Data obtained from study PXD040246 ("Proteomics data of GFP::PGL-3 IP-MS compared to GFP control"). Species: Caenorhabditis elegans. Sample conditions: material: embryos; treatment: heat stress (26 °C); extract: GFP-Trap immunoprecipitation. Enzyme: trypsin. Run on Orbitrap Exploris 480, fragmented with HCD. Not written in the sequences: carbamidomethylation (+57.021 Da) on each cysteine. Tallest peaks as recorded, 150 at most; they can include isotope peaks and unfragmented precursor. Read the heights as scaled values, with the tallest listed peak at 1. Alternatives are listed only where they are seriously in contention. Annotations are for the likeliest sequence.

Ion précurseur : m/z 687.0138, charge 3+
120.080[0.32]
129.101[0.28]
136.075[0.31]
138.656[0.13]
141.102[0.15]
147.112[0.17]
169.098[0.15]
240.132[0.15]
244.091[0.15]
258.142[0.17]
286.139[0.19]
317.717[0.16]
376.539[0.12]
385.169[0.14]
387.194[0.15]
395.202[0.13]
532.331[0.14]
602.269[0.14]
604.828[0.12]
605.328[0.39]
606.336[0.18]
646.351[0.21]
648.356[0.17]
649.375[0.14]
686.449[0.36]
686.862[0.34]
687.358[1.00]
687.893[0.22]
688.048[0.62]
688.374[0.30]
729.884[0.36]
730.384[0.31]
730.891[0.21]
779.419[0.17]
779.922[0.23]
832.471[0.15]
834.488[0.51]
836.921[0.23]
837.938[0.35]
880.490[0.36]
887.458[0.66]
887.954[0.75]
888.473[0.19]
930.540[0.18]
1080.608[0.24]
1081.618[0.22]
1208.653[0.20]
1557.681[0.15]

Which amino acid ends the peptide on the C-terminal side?
K = lysine.

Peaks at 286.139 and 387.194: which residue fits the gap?
The observed gap, 101.055, agrees with the residue mass of threonine (T), 101.048.

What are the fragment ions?
mz,ion
120.080,imm. F
129.101,y1-H2O
136.075,imm. Y
147.112,y1
258.142,a3
286.139,b3
387.194,b4
395.202,y3
604.828,y10++
605.328,y5
606.336,y5 M+1
729.884,y12++
730.384,y12++ M+1
730.891,y12++ M+2
779.419,y13++
779.922,y13++ M+1
836.921,y14++
880.490,y7
887.458,y15++
887.954,y15++ M+1
1080.608,y9
1081.618,y9 M+1
1208.653,y10

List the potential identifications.
- DGITDVSYQSIFKPIM[+15.9949]TK [90%]